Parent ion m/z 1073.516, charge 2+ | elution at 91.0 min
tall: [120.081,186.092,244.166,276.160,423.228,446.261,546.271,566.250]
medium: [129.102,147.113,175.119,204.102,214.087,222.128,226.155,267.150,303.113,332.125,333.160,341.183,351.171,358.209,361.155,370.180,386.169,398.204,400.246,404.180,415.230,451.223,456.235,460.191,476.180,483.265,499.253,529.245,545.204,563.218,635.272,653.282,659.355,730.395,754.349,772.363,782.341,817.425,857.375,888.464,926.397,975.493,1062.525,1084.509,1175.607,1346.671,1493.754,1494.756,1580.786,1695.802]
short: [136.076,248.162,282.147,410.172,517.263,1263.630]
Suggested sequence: RFFDSFGNLSSASAIMGNPK
Posterior probability: 0.90
PTMs: none
Monoisotopic mass: 2145.0313 Da
Explained intensity: 37%
Precursor neutral mass: 2145.017 Da
Ion assignments:
120.081: immonium F
129.102: y1-H2O
147.113: y1
226.155: y2-H2O
244.166: y2
303.113: internal MGN
341.183: y3-NH3
358.209: y3
398.204: y4-NH3
410.172: internal FFD
415.230: y4
529.245: y5-NH3
546.271: y5
659.355: y6
730.395: y7
817.425: y8
888.464: y9
975.493: y10
1062.525: y11
1175.607: y12
1346.671: y14
1493.754: y15
1494.756: y15+i
1580.786: y16
1695.802: y17

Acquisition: Organism of origin: Homo sapiens. Sample details: clinical group: histologically normal; time: fetal; material: liver; extract: basic reversed-phase peptide fractionation; method: basic reversed-phase fractionation, LTQ Orbitrap Elite; fraction: 03. Fragmentation was carried out by HCD.